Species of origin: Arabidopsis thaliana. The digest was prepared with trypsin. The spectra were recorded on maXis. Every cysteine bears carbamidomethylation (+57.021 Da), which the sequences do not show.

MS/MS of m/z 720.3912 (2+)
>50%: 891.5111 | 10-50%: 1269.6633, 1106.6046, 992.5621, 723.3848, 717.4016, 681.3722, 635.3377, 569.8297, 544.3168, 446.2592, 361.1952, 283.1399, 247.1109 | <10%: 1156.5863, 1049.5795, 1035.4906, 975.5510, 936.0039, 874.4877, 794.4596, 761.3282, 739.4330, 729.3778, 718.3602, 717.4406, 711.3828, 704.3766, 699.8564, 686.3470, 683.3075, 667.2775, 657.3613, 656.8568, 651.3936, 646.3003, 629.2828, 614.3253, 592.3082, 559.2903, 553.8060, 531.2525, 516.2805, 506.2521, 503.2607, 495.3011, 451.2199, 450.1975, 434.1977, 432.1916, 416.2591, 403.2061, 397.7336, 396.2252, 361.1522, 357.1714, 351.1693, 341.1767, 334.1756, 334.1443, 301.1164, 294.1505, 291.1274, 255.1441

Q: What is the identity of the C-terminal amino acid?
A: Residue: arginine (R).

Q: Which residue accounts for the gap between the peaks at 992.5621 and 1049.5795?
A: A difference of 57.0174 is observed; it matches glycine (G), residue mass 57.0215.

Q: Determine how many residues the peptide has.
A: A total of 13 residues.

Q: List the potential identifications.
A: VAYGGTPIHQQLR
ID confidence: confident
Other candidates: nothing close

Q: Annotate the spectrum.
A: y(3) = 416.2591; y(4) = 544.3168; y(5) = 681.3722; y(6) = 794.4596; y(6)(2+) = 397.7336; y(7) = 891.5111; y(7)(2+) = 446.2592; y(8) = 992.5621; y(9) = 1049.5795; y(10) = 1106.6046; y(10)(2+) = 553.8060; y(11) = 1269.6633; y(11)(2+) = 635.3377; b(3) = 334.1756; y(7)-NH3 = 874.4877; b(6)-H2O = 531.2525; parent-H2O(2+) = 711.3828; int. PIHQQL = 717.4016

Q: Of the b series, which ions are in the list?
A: b3.

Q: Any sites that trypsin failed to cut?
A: Zero missed sites.